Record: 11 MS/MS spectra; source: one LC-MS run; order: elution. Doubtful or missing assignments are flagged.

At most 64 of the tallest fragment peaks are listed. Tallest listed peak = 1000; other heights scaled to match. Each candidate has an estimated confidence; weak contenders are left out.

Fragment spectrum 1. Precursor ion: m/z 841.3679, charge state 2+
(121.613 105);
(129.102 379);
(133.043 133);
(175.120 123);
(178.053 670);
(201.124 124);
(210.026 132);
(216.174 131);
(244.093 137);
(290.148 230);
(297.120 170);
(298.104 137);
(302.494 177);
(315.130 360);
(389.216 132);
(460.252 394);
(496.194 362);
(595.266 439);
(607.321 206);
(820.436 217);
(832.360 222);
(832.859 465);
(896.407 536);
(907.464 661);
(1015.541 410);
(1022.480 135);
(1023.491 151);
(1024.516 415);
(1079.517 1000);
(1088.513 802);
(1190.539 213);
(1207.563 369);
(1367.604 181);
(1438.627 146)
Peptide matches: {"QDAC(+57.02)QGDSGGVFAVRD": 0.99}
Peak labels: 133.043 = immonium C(cam); 244.093 = b(2)+; 290.148 = y(2)+; 297.120 = b(3)-H2O+; 298.104 = b(3)-NH3+; 315.130 = b(3)+; 389.216 = y(3)+; 460.252 = y(4)+; 607.321 = y(5)+; 820.436 = y(8)+; 832.360 = prec-H2O++; 832.859 = prec-NH3++; 907.464 = y(9)+; 1022.480 = y(10)+; 1023.491 = y(10)+ isotope; 1079.517 = y(11)+; 1190.539 = y(12)-NH3+; 1207.563 = y(12)+; 1367.604 = y(13)+; 1438.627 = y(14)+

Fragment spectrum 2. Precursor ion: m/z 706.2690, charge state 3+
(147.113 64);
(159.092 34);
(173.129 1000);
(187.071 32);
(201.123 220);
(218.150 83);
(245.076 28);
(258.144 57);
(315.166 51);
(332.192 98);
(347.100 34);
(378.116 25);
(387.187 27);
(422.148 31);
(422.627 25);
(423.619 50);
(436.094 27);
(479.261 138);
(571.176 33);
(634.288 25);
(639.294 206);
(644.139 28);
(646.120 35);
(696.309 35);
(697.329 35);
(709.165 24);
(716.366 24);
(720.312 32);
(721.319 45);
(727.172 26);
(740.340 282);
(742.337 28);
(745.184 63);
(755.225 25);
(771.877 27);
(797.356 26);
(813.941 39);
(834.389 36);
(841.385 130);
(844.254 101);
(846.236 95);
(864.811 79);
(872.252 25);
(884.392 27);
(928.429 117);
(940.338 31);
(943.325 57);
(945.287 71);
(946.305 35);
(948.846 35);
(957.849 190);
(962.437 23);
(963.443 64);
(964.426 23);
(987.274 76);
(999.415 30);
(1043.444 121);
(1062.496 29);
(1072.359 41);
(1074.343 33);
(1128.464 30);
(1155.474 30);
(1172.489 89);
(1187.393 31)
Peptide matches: {"SLGEC(+57.02)C(+57.02)DVEDSTTC(+57.02)FNAK plus an aluminium ion in place of three protons (+23.958 Da), site not determined": 0.90}
Peak labels: 147.113 = y(1)+; 173.129 = a(2)+; 201.123 = b(2)+; 218.150 = y(2)+; 245.076 = int. ED; 258.144 = b(3)+; 315.166 = y(3)-NH3+; 332.192 = y(3)+; 422.148 = int. C(+57.02)FN; 436.094 = int. C(+57.02)C(+57.02)D; 479.261 = y(4)+; 571.176 = b(5)+; 639.294 = y(5)+; 740.340 = y(6)+; 841.385 = y(7)+; 846.236 = b(7)+; 1043.444 = y(9)+; 1074.343 = b(9)+; 1172.489 = y(10)+

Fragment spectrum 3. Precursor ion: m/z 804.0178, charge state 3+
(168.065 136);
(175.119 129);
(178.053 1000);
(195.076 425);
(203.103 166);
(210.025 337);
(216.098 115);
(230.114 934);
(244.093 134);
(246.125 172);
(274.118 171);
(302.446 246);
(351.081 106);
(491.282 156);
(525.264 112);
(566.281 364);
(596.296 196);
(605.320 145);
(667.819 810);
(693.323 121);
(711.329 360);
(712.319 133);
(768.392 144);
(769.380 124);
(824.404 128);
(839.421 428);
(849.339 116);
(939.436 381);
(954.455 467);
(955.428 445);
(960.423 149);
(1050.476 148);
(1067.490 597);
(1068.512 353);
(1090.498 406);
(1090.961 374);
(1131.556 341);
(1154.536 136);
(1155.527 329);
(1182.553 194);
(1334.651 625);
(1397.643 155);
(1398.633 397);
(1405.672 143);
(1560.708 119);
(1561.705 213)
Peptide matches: {"TQFNN(+0.98)NEYSQ(+0.98)DLDAYNTKDK": 0.45, "TQFNNN(+0.98)EYSQ(+0.98)DLDAYNTKDK": 0.30, "TQFN(+0.98)NNEYSQ(+0.98)DLDAYNTKDK": 0.20}
Peak labels, taking the likeliest candidate: 230.114 = b(2)+; 491.282 = y(4)+; 525.264 = y(9)-H2O++; 605.320 = y(5)+; 768.392 = y(6)+; 839.421 = y(7)+; 849.339 = b(7)+; 954.455 = y(8)+; 960.423 = y(16)++; 1090.961 = y(18)++; 1182.553 = y(10)+; 1398.633 = y(12)+; 1561.705 = y(13)+

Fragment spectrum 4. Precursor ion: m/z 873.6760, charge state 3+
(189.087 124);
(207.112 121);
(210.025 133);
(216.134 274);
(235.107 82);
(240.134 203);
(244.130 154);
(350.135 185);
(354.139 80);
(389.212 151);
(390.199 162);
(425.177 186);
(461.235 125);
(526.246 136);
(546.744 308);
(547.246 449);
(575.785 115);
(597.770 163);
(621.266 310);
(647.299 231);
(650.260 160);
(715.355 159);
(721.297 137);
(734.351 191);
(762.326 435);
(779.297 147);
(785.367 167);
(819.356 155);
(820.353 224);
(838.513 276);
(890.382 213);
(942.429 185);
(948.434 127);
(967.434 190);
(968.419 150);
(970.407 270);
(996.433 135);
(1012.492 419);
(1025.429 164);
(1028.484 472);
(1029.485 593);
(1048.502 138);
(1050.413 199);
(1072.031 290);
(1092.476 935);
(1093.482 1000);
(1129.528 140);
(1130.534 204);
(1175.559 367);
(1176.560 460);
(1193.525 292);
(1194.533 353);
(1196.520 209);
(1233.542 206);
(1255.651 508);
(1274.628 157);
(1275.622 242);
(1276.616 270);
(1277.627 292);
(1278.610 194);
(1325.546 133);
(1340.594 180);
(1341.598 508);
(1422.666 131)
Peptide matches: {"DTWVEHW(+15.99)PEEDEC(+57.02)QDEENQK": 0.20, "DTW(+15.99)VEHWPEEDEC(+57.02)QDEENQK": 0.20}
Peak labels, taking the likeliest candidate: 189.087 = a(2)+; 389.212 = y(3)+; 647.299 = y(5)+; 762.326 = y(6)+; 890.382 = y(7)+; 970.407 = b(7)+; 1050.413 = y(8)+; 1325.546 = b(10)+

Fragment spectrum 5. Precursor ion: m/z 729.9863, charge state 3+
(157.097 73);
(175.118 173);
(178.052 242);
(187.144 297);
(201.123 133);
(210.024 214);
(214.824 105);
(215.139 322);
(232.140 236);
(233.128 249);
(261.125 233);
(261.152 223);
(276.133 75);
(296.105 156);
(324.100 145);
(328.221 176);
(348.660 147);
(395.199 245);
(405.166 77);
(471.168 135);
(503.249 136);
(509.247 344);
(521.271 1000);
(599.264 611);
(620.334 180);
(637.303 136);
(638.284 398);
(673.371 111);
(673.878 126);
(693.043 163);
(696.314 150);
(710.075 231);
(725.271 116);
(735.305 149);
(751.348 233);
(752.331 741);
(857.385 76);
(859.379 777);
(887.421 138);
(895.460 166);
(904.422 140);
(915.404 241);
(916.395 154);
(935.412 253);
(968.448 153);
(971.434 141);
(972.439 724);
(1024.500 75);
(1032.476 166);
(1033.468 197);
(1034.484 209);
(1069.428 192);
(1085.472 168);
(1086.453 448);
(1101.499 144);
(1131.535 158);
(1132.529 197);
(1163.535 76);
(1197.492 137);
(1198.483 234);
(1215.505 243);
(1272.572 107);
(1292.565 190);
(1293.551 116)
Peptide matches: {"KC(+57.02)YFPYLENGYNQ(+0.98)NYGR as its M+1 isotope": 0.80, "KC(+57.02)YFPYLEN(+0.98)GYNQNYGR as its M+1 isotope": 0.05}
Peak labels, taking the likeliest candidate: 175.118 = y(1)+; 232.140 = y(2)+; 348.660 = b(5)++; 395.199 = y(3)+; 471.168 = int. C(+57.02)YF; 503.249 = int. PYLE; 509.247 = y(4)+; 521.271 = int. FPYL; 599.264 = b(4)+; 638.284 = y(5)+; 696.314 = b(5)+; 735.305 = y(6)-NH3+; 752.331 = y(6)+; 859.379 = b(6)+; 915.404 = y(7)+; 1069.428 = y(9)-NH3+; 1086.453 = y(9)+; 1101.499 = b(8)+; 1197.492 = y(10)-H2O+; 1198.483 = y(10)-NH3+; 1215.505 = y(10)+; 1272.572 = b(10)+

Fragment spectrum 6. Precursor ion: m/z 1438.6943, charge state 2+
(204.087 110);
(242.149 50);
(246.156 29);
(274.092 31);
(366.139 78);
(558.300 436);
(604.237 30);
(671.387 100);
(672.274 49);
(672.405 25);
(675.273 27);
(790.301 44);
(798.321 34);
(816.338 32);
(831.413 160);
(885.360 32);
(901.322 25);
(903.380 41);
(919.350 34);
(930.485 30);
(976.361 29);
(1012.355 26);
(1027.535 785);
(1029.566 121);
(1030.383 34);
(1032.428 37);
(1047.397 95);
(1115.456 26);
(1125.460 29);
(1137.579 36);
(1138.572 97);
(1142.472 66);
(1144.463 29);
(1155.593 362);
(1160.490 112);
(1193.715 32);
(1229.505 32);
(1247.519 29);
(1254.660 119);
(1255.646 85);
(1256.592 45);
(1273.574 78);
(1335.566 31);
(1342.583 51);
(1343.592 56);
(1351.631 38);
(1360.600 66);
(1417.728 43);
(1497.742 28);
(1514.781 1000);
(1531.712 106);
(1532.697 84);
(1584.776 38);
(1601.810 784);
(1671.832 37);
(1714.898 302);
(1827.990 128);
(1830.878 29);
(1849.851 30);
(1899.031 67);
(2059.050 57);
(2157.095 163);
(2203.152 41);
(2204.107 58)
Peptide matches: {"LQEDADGSC(+57.02)ALLSPYVQPVC(+57.02)LPSGAAR as its M+2 isotope": 0.90}
Peak labels: 242.149 = b(2)+; 246.156 = y(2)+; 558.300 = y(6)+; 671.387 = y(7)+; 798.321 = b(8)-H2O+; 816.338 = b(8)+; 831.413 = y(8)+; 930.485 = y(9)+; 976.361 = b(9)+; 1027.535 = y(10)+; 1030.383 = b(10)-NH3+; 1047.397 = b(10)+; 1137.579 = y(11)-H2O+; 1138.572 = y(11)-NH3+; 1142.472 = b(11)-H2O+; 1155.593 = y(11)+; 1160.490 = b(11)+; 1254.660 = y(12)+; 1273.574 = b(12)+; 1342.583 = b(13)-H2O+; 1343.592 = b(13)-NH3+; 1360.600 = b(13)+; 1417.728 = y(13)+; 1497.742 = y(14)-NH3+; 1514.781 = y(14)+; 1584.776 = y(15)-NH3+; 1601.810 = y(15)+; 1714.898 = y(16)+; 1827.990 = y(17)+; 1899.031 = y(18)+; 2059.050 = y(19)+

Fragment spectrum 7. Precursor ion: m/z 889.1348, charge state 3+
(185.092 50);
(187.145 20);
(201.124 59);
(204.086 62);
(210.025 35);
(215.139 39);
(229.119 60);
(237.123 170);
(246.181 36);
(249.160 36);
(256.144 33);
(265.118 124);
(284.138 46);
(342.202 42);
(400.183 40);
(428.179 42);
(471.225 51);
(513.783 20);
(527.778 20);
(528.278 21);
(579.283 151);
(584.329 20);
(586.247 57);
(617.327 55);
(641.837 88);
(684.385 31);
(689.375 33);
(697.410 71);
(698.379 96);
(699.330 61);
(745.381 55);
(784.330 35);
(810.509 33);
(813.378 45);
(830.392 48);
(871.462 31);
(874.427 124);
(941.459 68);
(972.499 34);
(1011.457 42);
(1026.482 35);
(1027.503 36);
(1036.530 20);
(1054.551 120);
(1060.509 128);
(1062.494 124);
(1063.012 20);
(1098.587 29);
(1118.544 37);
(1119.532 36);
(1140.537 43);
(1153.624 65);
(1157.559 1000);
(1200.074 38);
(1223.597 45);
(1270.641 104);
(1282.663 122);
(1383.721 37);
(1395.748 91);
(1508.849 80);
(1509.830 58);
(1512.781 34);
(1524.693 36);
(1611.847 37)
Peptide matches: {"SPSQADINKIVQ(+0.98)ILPWEQNEQVK": 0.99}
Peak labels: 185.092 = b(2)+; 201.124 = int. DI-CO; 229.119 = int. DI; 246.181 = y(2)+; 256.144 = int. PW-CO; 284.138 = int. PW; 342.202 = int. IVQ(+0.98); 400.183 = b(4)+; 471.225 = b(5)+; 527.778 = b(10)++; 528.278 = b(10)++ isotope; 579.283 = y(9)++; 586.247 = b(6)+; 617.327 = y(5)+; 641.837 = b(12)++; 689.375 = b(13)-H2O++; 698.379 = b(13)++; 699.330 = b(7)+; 745.381 = y(6)+; 784.330 = int. PWEQNE; 813.378 = b(8)+; 874.427 = y(7)+; 941.459 = b(9)+; 1036.530 = b(10)-H2O+; 1054.551 = b(10)+; 1060.509 = y(8)+; 1140.537 = y(9)-NH3+; 1153.624 = b(11)+; 1157.559 = y(9)+; 1270.641 = y(10)+; 1282.663 = b(12)+; 1383.721 = y(11)+; 1395.748 = b(13)+; 1508.849 = b(14)+; 1512.781 = y(12)+; 1611.847 = y(13)+

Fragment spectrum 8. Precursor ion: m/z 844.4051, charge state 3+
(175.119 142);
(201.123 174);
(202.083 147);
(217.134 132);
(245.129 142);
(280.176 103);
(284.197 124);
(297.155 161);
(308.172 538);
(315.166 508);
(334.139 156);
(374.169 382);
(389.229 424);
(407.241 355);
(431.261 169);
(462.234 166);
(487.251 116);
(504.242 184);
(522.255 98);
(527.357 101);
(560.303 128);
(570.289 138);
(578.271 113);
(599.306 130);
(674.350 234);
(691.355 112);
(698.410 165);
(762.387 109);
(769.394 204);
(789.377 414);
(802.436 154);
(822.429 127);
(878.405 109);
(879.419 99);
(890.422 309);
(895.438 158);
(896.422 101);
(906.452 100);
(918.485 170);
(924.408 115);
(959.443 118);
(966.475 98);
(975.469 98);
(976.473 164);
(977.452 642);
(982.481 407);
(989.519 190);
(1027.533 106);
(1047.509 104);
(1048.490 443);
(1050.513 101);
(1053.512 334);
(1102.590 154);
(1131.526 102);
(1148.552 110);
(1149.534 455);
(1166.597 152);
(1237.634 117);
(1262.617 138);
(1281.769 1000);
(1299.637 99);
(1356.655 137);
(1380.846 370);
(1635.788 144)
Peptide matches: {"NSLFFSAQPFEITASTN(+0.98)NEGNLK as its M+1 isotope": 0.75, "NSLFFSAQ(+0.98)PFEITASTN(+0.98)NEGNLK": 0.15}
Peak labels, taking the likeliest candidate: 202.083 = b(2)+; 297.155 = b(3)-H2O+; 315.166 = b(3)+; 374.169 = int. PFE; 431.261 = y(4)+; 462.234 = b(4)+; 560.303 = y(5)+; 674.350 = y(6)+; 789.377 = y(7)+; 878.405 = b(8)-NH3+; 890.422 = y(8)+; 895.438 = b(8)+; 959.443 = y(9)-H2O+; 977.452 = y(9)+; 1048.490 = y(10)+; 1131.526 = y(11)-H2O+; 1149.534 = y(11)+; 1262.617 = y(12)+; 1635.788 = y(15)+

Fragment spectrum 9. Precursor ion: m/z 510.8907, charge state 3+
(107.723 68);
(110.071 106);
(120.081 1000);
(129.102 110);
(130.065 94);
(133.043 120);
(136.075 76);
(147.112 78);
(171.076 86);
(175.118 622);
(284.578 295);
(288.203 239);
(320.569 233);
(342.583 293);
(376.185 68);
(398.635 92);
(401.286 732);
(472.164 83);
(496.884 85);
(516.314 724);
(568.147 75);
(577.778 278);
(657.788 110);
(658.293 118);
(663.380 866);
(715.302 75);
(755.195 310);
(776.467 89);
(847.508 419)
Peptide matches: {"TDC(+57.02)PGDALFDLLR + a calcium ion in place of two protons (+37.947 Da) (site open)": 0.90}
Peak labels: 120.081 = immonium F; 133.043 = immonium C(cam); 175.118 = y(1)+; 288.203 = y(2)+; 376.185 = int. LFD; 401.286 = y(3)+; 516.314 = y(4)+; 577.778 = y(10)++; 657.788 = y(11)++; 658.293 = y(11)++ isotope; 663.380 = y(5)+; 715.302 = y(12)++; 755.195 = b(7)+; 776.467 = y(6)+; 847.508 = y(7)+

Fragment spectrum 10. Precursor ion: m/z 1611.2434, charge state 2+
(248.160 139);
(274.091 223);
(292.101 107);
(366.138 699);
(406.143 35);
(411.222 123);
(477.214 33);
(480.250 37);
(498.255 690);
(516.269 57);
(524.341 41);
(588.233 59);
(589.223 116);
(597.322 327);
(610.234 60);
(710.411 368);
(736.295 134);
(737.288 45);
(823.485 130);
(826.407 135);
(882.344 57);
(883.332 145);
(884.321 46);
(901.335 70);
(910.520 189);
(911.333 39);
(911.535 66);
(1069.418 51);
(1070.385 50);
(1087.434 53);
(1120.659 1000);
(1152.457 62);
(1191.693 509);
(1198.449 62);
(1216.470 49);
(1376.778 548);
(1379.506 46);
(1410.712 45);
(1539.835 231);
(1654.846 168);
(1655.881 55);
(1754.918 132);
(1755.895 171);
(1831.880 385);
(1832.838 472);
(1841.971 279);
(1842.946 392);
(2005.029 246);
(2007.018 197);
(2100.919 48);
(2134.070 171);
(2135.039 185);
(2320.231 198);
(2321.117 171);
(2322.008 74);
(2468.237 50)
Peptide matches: {"EYANQ(+0.98)FM(+15.99)WEYSTN(+0.98)YGQAPLSLLVSYTK": 0.40, "EYAN(+0.98)QFM(+15.99)WEYSTN(+0.98)YGQAPLSLLVSYTK": 0.40, "EYAN(+0.98)QFM(+15.99)WEYSTNYGQAPLSLLVSYTK as its M+1 isotope": 0.10}
Peak labels, taking the likeliest candidate: 248.160 = y(2)+; 411.222 = y(3)+; 480.250 = y(4)-H2O+; 498.255 = y(4)+; 524.341 = int. PLSLL; 589.223 = b(5)-H2O+; 597.322 = y(5)+; 610.234 = int. Q(+0.98)FM(+15.99)W; 710.411 = y(6)+; 736.295 = b(6)-H2O+; 737.288 = b(6)-NH3+; 823.485 = y(7)+; 883.332 = b(7)-H2O+; 884.321 = b(7)-NH3+; 901.335 = b(7)+; 910.520 = y(8)+; 1069.418 = b(8)-H2O+; 1070.385 = b(8)-NH3+; 1087.434 = b(8)+; 1120.659 = y(10)+; 1152.457 = b(9)-CH4SO+; 1191.693 = y(11)+; 1198.449 = b(9)-H2O+; 1216.470 = b(9)+; 1376.778 = y(13)+; 1379.506 = b(10)+; 1539.835 = y(14)+; 1654.846 = y(15)+; 1755.895 = y(16)+; 1842.946 = y(17)+; 2135.039 = y(19)+; 2321.117 = y(20)+

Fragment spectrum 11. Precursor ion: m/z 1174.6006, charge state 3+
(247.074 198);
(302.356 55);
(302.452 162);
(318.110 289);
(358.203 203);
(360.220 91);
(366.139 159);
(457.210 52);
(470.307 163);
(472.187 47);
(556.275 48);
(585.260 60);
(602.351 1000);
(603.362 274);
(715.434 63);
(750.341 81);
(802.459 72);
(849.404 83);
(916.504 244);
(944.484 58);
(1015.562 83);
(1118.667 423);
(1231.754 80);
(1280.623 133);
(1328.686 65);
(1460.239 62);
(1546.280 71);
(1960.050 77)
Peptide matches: {"DMALTAFVLISLQEAKDIC(+57.02)EEQ(+0.98)VNSLPGSITK": 0.40, "DMALTAFVLISLQ(+0.98)EAKDIC(+57.02)EEQVNSLPGSITK": 0.40}
Peak labels, taking the likeliest candidate: 247.074 = b(2)+; 318.110 = b(3)+; 585.260 = b(6)-H2O+; 602.351 = y(6)+; 715.434 = y(7)+; 750.341 = b(7)+; 802.459 = y(8)+; 849.404 = b(8)+; 916.504 = y(9)+; 944.484 = b(9)-H2O+; 1015.562 = y(10)+; 1280.623 = y(23)++; 1328.686 = y(24)-NH3++; 1460.239 = y(26)++; 1546.280 = y(28)++; 1960.050 = b(18)+

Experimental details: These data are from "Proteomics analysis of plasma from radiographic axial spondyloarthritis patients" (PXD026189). Sample source (organism): Homo sapiens. Plasma proteomics of biologic-naive axial spondyloarthritis patients before and during treatment with the TNF inhibitor adalimumab, sampled at baseline, day 3-5, week 2 and week 14. Patients were classified as responders or non-responders by ASAS20 at week 14 to find markers of treatment effect and response. The sample: material: depleted plasma; treatment: adalimumab; clinical group: axial spondyloarthritis, non-responder. Peptides were generated by digestion with trypsin. The mass spectrometer was Q Exactive HF.